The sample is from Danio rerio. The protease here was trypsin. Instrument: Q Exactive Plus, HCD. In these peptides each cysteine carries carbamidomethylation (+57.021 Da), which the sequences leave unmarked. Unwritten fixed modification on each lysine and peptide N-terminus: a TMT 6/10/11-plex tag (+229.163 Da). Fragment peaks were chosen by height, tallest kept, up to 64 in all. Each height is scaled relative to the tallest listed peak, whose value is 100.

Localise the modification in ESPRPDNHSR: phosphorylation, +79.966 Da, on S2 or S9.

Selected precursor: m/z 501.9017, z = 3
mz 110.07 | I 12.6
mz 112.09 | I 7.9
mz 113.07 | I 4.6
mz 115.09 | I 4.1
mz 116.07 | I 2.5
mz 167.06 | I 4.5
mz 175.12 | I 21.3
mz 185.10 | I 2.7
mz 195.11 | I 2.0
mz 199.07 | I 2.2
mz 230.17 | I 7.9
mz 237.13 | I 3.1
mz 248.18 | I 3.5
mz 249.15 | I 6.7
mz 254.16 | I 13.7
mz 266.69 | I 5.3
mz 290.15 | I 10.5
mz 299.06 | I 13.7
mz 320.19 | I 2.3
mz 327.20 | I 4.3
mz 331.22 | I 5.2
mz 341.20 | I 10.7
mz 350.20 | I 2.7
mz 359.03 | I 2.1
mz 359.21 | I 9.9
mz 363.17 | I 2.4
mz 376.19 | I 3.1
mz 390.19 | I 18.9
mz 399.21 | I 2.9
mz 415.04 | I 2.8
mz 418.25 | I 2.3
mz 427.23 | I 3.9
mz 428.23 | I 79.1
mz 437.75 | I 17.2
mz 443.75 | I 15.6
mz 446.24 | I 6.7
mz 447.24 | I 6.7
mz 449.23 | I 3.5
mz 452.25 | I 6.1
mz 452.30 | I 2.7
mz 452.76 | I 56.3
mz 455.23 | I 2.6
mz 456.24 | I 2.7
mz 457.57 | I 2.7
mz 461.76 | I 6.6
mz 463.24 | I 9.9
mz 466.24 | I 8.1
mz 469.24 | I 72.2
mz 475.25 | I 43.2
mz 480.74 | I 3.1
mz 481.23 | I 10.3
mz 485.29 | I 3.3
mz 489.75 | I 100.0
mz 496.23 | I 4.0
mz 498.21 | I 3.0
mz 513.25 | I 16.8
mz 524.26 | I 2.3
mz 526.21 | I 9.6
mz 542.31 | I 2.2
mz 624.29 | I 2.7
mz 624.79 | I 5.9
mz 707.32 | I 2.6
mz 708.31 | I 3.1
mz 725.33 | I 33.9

Judged by b(4)²⁺ at 390.19, y(8)²⁺ at 489.75 and y(6) at 725.33, the fit is to S2 and not to S9. The modification lies on S2, hence ES[+79.9663]PRPDNHSR.

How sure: almost certain, 99%
Marked peaks: 110.07 = H immonium, 112.09 = R-NH3 immonium, 175.12 = y(1), 230.17 = cleaved tag, 254.16 = int(PR), 331.22 = a(1), 341.20 = b(4)-H3PO4²⁺, 359.21 = b(1), 363.17 = y(6)²⁺, 390.19 = b(4)²⁺, 399.21 = y(3), 428.23 = b(2)-H3PO4, 447.24 = b(6)-H3PO4²⁺, 466.24 = int(PRPD), 469.24 = precursor-H3PO4³⁺, 480.74 = y(8)-H2O²⁺, 481.23 = y(8)-NH3²⁺, 489.75 = y(8)²⁺, 496.23 = b(6)²⁺, 498.21 = a(2), 513.25 = y(4), 524.26 = y(9)-H3PO4²⁺, 526.21 = b(2), 707.32 = y(6)-H2O, 708.31 = y(6)-NH3, 725.33 = y(6)